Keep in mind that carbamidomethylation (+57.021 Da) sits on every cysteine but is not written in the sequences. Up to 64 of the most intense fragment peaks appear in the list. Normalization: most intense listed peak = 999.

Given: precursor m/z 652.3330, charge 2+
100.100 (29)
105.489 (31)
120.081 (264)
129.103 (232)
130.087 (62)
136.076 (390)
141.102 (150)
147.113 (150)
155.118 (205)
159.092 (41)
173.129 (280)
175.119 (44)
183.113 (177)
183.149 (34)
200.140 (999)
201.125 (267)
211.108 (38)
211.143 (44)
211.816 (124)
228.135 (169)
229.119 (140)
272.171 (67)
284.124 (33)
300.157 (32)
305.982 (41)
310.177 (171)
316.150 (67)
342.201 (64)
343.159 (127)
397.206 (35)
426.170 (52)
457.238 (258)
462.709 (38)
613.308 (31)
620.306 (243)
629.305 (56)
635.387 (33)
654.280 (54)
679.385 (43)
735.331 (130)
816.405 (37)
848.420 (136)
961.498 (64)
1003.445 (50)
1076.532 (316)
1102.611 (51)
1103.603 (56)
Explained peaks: 147.113 -> y1 +K, 310.177 -> y2 +Y, 457.238 -> y3 +F, 620.306 -> y4 +Y, 735.331 -> y5 +D, 848.420 -> y6 +L, 961.498 -> y7 +L, 1076.532 -> y8 +D, 228.135 -> b2 +NI, 343.159 -> b3 +D, 129.103 -> y1-H2O, 130.087 -> y1-NH3, 211.108 -> b2-NH3, 200.140 -> a2, 201.125 -> int(ID-CO), 229.119 -> int(ID), 342.201 -> int(IDL), 120.081 -> imm(F), 136.076 -> imm(Y)
Possible identities:
1) NIDLLDYFYK (0.99)
Mods: none | Molecular formula: C63H90N12O18 | Monoisotopic mass: 1302.6496 Da | Precursor mass error: +1.4 ppm | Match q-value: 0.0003 | From protein: Peptidase, M19 family (CD630_16460, Q186K2) | Location: 110-119 | Taxon: Clostridioides difficile | Precursor neutral mass: 1302.651 Da

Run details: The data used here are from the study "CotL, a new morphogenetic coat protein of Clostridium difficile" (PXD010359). Organism(s): Clostridioides difficile 630. The proteins underwent trypsin digestion. Instrument: Q Exactive HF, HCD.